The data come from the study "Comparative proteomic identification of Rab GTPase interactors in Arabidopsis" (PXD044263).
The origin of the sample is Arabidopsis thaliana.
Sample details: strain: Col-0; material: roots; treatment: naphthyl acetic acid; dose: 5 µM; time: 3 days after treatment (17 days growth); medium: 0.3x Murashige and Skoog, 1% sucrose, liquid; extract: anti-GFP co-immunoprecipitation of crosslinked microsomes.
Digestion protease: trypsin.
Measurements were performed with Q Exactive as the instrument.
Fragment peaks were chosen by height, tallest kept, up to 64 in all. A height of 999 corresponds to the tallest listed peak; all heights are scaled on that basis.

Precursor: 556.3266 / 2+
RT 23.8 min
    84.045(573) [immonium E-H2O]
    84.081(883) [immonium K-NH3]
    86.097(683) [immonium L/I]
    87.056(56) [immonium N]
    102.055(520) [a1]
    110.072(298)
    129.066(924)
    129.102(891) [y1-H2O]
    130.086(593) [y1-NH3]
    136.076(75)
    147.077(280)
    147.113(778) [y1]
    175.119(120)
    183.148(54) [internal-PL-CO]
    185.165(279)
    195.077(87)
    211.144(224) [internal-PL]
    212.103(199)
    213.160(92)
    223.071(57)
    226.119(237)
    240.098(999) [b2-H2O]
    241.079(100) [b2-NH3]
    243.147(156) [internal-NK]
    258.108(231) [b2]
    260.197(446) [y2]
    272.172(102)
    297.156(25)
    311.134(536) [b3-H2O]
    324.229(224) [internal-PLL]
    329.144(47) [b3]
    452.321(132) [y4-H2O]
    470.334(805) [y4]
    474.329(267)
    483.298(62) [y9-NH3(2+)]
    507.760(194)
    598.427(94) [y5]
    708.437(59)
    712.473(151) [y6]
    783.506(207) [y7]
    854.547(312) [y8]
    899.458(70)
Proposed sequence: EQAANKPLLK
Probability correct: 99%
Other possibilities: none close
PTMs: none
Elemental formula: C49H86N14O15
Precursor mass error: -1.0 ppm
Bond coverage: 7 of 9
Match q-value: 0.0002
Measured neutral mass: 1110.639 Da